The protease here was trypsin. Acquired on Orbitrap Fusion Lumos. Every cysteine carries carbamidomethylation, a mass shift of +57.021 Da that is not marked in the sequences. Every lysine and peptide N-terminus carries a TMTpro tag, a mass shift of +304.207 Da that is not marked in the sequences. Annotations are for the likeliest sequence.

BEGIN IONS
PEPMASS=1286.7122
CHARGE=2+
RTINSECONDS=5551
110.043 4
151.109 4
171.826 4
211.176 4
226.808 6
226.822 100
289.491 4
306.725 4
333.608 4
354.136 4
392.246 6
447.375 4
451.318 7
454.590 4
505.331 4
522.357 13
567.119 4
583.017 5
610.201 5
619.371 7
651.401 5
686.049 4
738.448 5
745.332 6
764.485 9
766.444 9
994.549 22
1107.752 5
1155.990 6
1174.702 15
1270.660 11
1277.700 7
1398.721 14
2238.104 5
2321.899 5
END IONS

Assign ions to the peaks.
451.32 y1 +K; 522.36 y2 +A; 651.40 y3 +E; 764.49 y4 +L; 1174.70 y8; 392.25 b1 +S; 505.33 b2 +L; 619.37 b3 +N; 766.44 b4 +F; 994.55 b6 +LD; 1270.66 b8 +FE; 1398.72 b9 +Q; 738.45 a4; 1277.70 parent-H2O++

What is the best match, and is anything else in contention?
* SLNFLDFEQPIAELEAK 99%

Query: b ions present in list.
b1, b2, b3, b4, b6, b8 and b9.

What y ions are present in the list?
y1, y2, y3, y4 and y8.

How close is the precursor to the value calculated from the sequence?
Since the calculated m/z is 1286.7114, the error works out to +0.7 ppm.

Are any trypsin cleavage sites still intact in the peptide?
No site was missed.